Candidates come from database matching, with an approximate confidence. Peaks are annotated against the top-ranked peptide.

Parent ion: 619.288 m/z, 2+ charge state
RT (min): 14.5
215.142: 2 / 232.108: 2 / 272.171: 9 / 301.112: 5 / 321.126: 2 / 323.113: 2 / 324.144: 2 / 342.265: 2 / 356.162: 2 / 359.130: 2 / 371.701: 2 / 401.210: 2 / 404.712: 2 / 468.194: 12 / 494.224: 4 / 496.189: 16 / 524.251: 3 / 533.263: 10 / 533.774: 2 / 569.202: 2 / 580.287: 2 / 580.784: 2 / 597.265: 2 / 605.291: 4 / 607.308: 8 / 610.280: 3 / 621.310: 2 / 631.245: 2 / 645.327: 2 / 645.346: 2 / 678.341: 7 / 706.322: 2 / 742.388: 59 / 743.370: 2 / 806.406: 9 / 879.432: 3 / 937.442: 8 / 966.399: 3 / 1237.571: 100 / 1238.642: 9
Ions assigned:
| m/z | ion |
|---|---|
| 272.171 | y2 |
| 401.210 | y3 |
| 645.346 | y5 |
| 742.388 | y6 |
| 371.701 | y6^2+ |
| 879.432 | y7 |
| 533.263 | y8^2+ |
| 359.130 | b3 |
| 496.189 | b4 |
| 706.322 | b6 |
| 966.399 | b8 |
| 524.251 | y8-H2O^2+ |
| 468.194 | a4 |
| 610.280 | prec-H2O^2+ |
| 1237.571 | prec |
Best hit: GDWHPLMEPR
Match probability: 0.90
Runners-up: none close
Mods: none; Molecular formula: C55H80N16O15S; Monoisotopic mass: 1236.5710 Da; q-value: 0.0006; Species: Akkermansia muciniphila; Precursor neutral mass: 1236.561 Da; Order not shown by the fragments: G1-D2, P9-R10

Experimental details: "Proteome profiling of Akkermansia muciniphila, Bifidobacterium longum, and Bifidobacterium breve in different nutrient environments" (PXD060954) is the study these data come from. Origin (species): Akkermansia muciniphila ATCC BAA-835. Sample details: strain: ATCC BAA-835; treatment: monoculture; medium: BHI base medium; material: cell pellet; time: 24 h. The sample was digested using trypsin. MS/MS acquired on timsTOF Pro.